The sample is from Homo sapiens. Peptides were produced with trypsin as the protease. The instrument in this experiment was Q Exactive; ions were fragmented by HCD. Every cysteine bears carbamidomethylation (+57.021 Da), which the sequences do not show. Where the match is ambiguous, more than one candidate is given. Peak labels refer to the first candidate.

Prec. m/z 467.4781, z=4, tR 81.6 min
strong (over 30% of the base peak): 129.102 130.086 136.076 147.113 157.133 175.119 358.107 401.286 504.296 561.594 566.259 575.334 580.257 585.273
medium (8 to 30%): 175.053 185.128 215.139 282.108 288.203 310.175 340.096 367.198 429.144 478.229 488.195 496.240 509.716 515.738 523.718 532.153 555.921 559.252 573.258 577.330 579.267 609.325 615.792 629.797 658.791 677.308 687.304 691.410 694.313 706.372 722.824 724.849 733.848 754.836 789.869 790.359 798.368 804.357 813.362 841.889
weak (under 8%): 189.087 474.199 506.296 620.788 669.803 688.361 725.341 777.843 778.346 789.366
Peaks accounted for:
- 147.113: y1 +K
- 310.175: y2 +Y
- 367.198: y3 +G
- 496.240: y4 +E
- 609.325: y5 +L
- 677.308: y11^2
- 733.848: y12^2 +L
- 798.368: y13^2 +E
- 841.889: y14^2 +S
- 561.594: y14^3
- 585.273: y15^3 +A
- 185.128: b2 +LA
- 580.257: b10^2
- 129.102: y1-18
- 130.086: y1-17
- 478.229: y4-18
- 724.849: y12-18^2
- 725.341: y12-17^2
- 789.366: y13-18^2
- 620.788: b11-18^2
- 157.133: a2
- 136.076: imm Y
- 789.869: y13-18^2 13C
Suggested sequence: LASELNHVQEVLEGYK + a calcium ion in place of two protons (+37.947 Da) (site open)
Match probability: 90%
Measured neutral mass: 1865.883 Da